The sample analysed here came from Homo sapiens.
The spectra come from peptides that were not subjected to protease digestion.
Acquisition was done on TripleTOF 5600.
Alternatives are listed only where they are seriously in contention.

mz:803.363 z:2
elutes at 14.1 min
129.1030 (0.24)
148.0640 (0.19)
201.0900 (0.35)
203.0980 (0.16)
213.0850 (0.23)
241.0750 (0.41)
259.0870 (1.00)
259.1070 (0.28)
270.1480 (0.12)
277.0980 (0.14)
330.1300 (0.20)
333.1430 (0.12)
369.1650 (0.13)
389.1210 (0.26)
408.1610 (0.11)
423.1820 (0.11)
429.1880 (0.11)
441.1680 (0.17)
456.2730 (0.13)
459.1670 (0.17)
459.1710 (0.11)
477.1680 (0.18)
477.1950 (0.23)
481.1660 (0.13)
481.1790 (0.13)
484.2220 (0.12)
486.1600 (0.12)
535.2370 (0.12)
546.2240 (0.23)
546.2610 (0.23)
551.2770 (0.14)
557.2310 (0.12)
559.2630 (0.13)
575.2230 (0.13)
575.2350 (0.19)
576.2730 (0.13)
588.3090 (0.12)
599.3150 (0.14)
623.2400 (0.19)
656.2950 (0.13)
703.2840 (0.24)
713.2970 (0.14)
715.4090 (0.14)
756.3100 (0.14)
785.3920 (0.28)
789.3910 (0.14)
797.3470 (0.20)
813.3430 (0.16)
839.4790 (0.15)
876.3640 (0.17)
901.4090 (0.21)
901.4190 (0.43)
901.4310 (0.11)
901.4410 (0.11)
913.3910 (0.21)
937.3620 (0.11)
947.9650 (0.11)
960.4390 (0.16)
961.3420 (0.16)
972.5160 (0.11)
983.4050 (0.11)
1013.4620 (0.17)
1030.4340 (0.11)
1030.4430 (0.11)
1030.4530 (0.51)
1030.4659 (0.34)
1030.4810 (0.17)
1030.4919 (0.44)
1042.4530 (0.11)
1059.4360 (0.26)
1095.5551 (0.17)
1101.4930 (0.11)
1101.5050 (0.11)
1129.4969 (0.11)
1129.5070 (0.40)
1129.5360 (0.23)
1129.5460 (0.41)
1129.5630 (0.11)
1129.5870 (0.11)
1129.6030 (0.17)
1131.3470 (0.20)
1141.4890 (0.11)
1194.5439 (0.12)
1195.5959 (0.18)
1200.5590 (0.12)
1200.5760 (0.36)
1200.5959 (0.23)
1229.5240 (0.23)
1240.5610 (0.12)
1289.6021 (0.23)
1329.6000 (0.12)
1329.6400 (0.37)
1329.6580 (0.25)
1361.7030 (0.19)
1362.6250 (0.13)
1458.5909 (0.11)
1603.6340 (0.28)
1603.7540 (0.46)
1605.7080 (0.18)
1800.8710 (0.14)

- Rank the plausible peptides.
  ADGSEDKVVEVAEEE
Conf.: near certain

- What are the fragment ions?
  y1 (148.0640), y2 (277.0980), y4 (477.1950), y5 (576.2730), y12 (1362.6250), b7 (703.2840), b9 (901.4310), b10 (1030.4659), b11 (1129.5360), b12 (1200.5760), b13 (1329.6000), y2-H2O (259.0870), y4-H2O (459.1710), b10-NH3 (1013.4620), b13-H2O^2 (656.2950), p (1605.7080)

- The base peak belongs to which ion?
  The m/z 259.0870 peak is y2-H2O, meaning the last 2 residues (EE), charge 1+ after loss of water.